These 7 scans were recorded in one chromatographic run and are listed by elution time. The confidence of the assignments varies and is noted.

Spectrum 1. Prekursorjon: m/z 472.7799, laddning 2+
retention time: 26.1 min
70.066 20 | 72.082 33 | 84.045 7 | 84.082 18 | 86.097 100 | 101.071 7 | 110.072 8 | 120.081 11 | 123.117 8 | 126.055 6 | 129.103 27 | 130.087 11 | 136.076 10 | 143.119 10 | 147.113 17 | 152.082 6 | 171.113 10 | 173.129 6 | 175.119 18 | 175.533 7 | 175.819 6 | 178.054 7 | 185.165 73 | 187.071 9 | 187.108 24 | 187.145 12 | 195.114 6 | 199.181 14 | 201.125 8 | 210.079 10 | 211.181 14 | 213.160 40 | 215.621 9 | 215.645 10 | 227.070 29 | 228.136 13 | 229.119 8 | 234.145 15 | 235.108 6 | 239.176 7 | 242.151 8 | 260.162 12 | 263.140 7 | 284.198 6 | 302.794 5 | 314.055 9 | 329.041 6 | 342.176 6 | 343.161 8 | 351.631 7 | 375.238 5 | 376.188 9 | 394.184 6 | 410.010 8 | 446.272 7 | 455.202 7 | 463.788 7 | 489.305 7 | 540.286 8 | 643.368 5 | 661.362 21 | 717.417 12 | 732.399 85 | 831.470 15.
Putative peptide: IVATNNKGK (fairly confident)
Modified residues: none; Explained intensity: 53%
Peak annotations: 147.11 -> y1 +K | 446.27 -> y4 +NKG | 661.36 -> y6 +TN | 732.40 -> y7 +A | 831.47 -> y8 +V | 213.16 -> b2 +IV | 284.20 -> b3 +A | 129.10 -> y1-H2O | 130.09 -> y1-NH3 | 187.11 -> y2-NH3 | 185.17 -> a2 | 143.12 -> internal VA-CO | 171.11 -> internal VA | 72.08 -> immonium V | 84.08 -> immonium K-NH3 | 86.10 -> immonium L/I

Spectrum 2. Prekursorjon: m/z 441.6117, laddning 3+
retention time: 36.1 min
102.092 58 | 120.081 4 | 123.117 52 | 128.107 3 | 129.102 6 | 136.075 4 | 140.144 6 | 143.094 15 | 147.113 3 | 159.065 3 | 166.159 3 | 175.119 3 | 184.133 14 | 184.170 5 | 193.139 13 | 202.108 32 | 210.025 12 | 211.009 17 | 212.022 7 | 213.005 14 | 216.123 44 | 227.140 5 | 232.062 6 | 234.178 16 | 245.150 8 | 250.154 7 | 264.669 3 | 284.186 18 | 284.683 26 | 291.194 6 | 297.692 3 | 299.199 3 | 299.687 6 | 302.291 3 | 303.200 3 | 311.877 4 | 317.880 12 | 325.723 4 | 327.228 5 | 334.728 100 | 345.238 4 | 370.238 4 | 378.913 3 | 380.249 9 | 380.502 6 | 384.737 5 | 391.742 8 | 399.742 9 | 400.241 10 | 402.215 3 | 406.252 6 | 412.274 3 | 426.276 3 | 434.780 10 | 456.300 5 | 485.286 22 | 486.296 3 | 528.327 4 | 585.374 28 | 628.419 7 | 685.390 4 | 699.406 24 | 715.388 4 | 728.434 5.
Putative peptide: IPFPLSLILPGR (doubtful)
Peak annotations: 175.12 -> y1 +R | 334.73 -> y6++ | 434.78 -> y8++ +LS | 426.28 -> y8-NH3++ | 120.08 -> immonium F

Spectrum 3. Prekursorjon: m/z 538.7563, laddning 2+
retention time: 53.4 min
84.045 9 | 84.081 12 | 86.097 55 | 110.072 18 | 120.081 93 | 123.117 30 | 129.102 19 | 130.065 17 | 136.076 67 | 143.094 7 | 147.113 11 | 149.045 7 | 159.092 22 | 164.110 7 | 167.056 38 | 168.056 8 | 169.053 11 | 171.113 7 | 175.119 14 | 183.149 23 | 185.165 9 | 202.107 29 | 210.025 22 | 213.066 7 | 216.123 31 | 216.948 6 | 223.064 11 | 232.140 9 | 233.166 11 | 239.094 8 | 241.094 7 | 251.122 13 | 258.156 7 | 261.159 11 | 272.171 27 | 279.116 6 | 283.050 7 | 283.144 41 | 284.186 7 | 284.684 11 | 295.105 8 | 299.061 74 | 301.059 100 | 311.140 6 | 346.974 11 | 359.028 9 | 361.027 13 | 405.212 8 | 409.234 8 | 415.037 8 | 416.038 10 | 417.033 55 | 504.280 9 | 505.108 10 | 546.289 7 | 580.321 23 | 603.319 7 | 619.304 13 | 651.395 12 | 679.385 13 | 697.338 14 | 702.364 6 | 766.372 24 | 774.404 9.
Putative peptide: FYFDVGSNK (confident)
Modified residues: none; Explained intensity: 26%
Peak annotations: 147.11 -> y1 +K | 261.16 -> y2 +N | 405.21 -> y4 +GS | 504.28 -> y5 +V | 619.30 -> y6 +D | 766.37 -> y7 +F | 311.14 -> b2 +FY | 129.10 -> y1-H2O | 283.14 -> a2 | 84.08 -> immonium K-NH3 | 120.08 -> immonium F | 136.08 -> immonium Y

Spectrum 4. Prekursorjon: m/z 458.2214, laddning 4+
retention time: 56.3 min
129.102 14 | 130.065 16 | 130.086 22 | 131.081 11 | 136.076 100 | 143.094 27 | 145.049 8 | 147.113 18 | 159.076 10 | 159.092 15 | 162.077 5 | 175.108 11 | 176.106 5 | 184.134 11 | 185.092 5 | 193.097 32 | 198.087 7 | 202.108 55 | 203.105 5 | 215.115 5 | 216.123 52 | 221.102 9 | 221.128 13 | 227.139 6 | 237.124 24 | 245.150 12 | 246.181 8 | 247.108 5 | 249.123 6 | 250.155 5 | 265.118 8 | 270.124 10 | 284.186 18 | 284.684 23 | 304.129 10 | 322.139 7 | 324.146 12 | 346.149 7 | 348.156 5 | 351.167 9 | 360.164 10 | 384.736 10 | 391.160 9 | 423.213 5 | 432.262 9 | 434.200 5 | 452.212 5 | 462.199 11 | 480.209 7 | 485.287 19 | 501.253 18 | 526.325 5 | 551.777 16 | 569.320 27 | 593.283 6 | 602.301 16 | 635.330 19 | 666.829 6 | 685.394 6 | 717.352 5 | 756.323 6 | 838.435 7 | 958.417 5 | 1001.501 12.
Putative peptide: ASGYTLTSYWMHWVK (confident)
Modified residues: none; Explained intensity: 34%
Peak annotations: 147.11 -> y1 +K | 246.18 -> y2 +V | 432.26 -> y3 +W | 569.32 -> y4 +H | 159.08 -> b2 +AS | 480.21 -> b5 +GYT | 129.10 -> y1-H2O | 130.09 -> y1-NH3 | 666.83 -> y10-H2O++ | 717.35 -> y11-H2O++ | 198.09 -> b3-H2O | 462.20 -> b5-H2O | 131.08 -> a2 | 452.21 -> a5 | 304.13 -> internal GYT-H2O | 322.14 -> internal GYT | 423.21 -> internal HWV | 136.08 -> immonium Y | 159.09 -> immonium W

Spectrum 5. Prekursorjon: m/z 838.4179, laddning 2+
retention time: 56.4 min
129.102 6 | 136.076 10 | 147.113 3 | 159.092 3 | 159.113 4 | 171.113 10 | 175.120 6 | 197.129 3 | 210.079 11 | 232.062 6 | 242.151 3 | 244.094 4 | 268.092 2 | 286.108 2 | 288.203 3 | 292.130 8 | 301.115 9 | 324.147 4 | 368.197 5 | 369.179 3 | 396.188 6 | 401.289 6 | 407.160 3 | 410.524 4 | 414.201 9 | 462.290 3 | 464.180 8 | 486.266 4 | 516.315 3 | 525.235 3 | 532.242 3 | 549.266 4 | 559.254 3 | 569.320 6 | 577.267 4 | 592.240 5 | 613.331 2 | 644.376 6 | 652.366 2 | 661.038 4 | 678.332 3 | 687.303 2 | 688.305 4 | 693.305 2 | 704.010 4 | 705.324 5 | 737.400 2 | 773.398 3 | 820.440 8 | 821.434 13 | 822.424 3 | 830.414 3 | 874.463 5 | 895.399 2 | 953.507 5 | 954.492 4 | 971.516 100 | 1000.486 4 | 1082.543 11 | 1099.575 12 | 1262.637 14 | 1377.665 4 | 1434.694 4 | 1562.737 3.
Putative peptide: IGAGDYQPTEQDILR (confident)
Modified residues: none; Explained intensity: 68%
Peak annotations: 175.12 -> y1 +R | 288.20 -> y2 +L | 401.29 -> y3 +I | 516.32 -> y4 +D | 644.38 -> y5 +Q | 874.46 -> y7 +TE | 971.52 -> y8 +P | 486.27 -> y8++ | 1099.58 -> y9 +Q | 1262.64 -> y10 +Y | 1377.67 -> y11 +D | 1434.69 -> y12 +G | 1562.74 -> y14 +GA | 171.11 -> b2 +IG | 242.15 -> b3 +A | 414.20 -> b5 +GD | 577.27 -> b6 +Y | 705.32 -> b7 +Q | 953.51 -> y8-H2O | 954.49 -> y8-NH3 | 1082.54 -> y9-NH3 | 396.19 -> b5-H2O | 559.25 -> b6-H2O | 687.30 -> b7-H2O | 688.31 -> b7-NH3 | 549.27 -> a6 | 244.09 -> internal QD | 292.13 -> internal YQ | 301.12 -> internal GAGD | 407.16 -> internal DYQ | 464.18 -> internal GDYQ | 136.08 -> immonium Y

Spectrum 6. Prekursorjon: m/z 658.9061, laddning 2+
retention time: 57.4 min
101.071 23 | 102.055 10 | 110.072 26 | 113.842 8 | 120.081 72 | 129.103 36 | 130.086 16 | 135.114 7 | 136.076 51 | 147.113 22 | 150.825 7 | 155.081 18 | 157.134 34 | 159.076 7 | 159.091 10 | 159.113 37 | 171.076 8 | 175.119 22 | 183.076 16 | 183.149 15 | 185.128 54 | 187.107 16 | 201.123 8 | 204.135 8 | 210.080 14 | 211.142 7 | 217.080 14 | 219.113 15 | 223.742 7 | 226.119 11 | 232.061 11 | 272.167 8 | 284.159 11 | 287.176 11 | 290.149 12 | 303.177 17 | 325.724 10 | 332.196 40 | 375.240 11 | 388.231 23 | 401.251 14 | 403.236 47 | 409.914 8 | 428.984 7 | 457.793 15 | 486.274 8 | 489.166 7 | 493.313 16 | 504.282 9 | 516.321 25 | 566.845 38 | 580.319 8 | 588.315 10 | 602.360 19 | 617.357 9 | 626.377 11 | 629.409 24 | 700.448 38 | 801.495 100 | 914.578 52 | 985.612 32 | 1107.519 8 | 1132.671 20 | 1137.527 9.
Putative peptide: IAFAITAIKGVGR (confident)
Modified residues: none; Explained intensity: 57%
Peak annotations: 175.12 -> y1 +R | 388.23 -> y4 +GVG | 629.41 -> y6 +IK | 700.45 -> y7 +A | 401.25 -> y8++ +T | 914.58 -> y9 +I | 457.79 -> y9++ | 985.61 -> y10 +A | 493.31 -> y10++ | 1132.67 -> y11 +F | 566.85 -> y11++ | 602.36 -> y12++ +A | 185.13 -> b2 +IA | 332.20 -> b3 +F | 403.24 -> b4 +A | 516.32 -> b5 +I | 617.36 -> b6 +T | 801.50 -> b8 +AI | 157.13 -> a2 | 375.24 -> a4 | 219.11 -> internal AF | 290.15 -> internal AFA | 120.08 -> immonium F

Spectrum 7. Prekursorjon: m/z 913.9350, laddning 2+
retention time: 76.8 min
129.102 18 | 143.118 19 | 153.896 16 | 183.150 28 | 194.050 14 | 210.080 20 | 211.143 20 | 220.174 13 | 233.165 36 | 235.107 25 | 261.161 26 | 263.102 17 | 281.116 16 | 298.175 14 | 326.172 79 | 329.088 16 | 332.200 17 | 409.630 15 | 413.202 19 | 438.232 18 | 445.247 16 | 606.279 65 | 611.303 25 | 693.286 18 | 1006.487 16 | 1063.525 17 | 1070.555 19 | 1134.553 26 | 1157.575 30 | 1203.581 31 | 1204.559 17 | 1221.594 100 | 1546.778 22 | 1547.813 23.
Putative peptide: FLALM[Oxidation]REEGASPLDFD (fairly confident)
Modified residues: oxidation on M5; Explained intensity: 70%
Peak annotations: 281.12 -> y2 +FD | 606.28 -> y5 +PLD | 261.16 -> b2 +FL | 332.20 -> b3 +A | 1006.49 -> b8 | 1063.53 -> b9 +G | 1134.55 -> b10 +A | 1221.59 -> b11 +S | 611.30 -> b11++ | 1546.78 -> b14 +PLD | 263.10 -> y2-H2O | 1203.58 -> b11-H2O | 1204.56 -> b11-NH3 | 233.17 -> a2 | 183.15 -> internal PL-CO | 211.14 -> internal PL | 298.18 -> internal SPL | 326.17 -> internal PLD | 413.20 -> internal SPLD | 445.25 -> internal LALM[Oxidation]

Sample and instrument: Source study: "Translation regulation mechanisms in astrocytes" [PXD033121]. The sample was prepared from Mus musculus. Digestion enzyme: trypsin. Mass spectrometer: Q Exactive HF. Fragmentation method: HCD.